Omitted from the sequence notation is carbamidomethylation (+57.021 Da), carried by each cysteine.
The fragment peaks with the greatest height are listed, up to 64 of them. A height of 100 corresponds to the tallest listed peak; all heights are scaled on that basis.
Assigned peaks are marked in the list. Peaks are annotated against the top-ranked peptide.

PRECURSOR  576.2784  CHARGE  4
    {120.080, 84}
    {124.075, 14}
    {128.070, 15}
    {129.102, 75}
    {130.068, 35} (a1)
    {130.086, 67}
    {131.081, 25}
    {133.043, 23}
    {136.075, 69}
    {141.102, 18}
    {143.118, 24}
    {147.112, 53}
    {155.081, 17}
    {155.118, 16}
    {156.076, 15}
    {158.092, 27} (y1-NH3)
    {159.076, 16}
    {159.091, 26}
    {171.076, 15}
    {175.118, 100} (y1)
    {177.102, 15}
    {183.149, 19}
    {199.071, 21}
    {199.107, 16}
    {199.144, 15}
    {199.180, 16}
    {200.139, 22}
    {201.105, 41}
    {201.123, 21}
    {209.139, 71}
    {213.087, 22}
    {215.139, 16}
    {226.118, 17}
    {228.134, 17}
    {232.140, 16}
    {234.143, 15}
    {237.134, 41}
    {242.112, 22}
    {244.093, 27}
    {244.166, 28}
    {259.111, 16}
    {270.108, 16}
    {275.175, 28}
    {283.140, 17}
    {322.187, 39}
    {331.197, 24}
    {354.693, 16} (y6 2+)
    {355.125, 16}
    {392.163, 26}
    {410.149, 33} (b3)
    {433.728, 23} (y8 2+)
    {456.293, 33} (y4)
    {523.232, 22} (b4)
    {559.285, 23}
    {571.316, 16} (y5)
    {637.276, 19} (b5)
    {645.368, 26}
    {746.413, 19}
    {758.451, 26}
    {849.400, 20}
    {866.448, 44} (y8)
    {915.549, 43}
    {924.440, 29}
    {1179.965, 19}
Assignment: (+26.02)-MHDLNTDQENLVGTHDAPIR, probability 0.40 or anything else, probability 0.60
Precursor neutral mass: 2301.084 Da

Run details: Taxon: Homo sapiens. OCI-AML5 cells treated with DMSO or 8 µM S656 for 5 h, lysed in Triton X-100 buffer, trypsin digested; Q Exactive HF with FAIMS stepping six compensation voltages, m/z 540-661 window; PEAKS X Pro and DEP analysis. The protease used was trypsin. Acquisition: HCD on Q Exactive HF.